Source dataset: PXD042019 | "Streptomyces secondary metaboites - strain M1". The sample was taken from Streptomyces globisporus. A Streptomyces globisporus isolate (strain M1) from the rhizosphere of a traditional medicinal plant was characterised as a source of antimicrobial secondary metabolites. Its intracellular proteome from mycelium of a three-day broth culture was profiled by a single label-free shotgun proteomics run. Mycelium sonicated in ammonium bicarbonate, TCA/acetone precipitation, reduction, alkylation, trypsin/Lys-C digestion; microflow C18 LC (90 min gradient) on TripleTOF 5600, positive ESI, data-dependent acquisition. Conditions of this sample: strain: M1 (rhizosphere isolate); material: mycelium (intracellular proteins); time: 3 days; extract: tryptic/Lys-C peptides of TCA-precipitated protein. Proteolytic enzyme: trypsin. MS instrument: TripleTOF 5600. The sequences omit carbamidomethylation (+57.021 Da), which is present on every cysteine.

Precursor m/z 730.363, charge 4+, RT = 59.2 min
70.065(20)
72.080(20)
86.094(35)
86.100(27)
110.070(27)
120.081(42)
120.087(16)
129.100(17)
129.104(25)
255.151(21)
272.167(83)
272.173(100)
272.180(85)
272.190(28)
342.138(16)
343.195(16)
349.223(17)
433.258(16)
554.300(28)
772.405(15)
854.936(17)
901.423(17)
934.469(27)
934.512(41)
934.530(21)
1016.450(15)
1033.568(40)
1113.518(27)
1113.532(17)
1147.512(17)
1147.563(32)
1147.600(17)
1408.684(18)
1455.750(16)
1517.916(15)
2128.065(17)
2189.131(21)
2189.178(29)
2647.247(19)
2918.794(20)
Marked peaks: 272.173 is y2 | 554.300 is y5 | 901.423 is y8 | 1016.450 is y9 | 1113.518 is y10 | 934.512 is b8 | 1033.568 is b9 | 2647.247 is b24 | 1147.600 is b10-NH3 | 70.065 is imm(P) | 72.080 is imm(V) | 86.094 is imm(L/I) | 110.070 is imm(H)
Sequence: DARLHILDVMNEAIDVPDEMSPNAPR
Est. probability: 0.90
Modifications: none | Molecular formula: C123H200N36O42S2 | Calculated mass: 2917.4062 Da | Backbone bonds with an ion: 7 of 25 | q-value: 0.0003 | Organism: Streptomyces globisporus | Precursor neutral mass: 2917.423 Da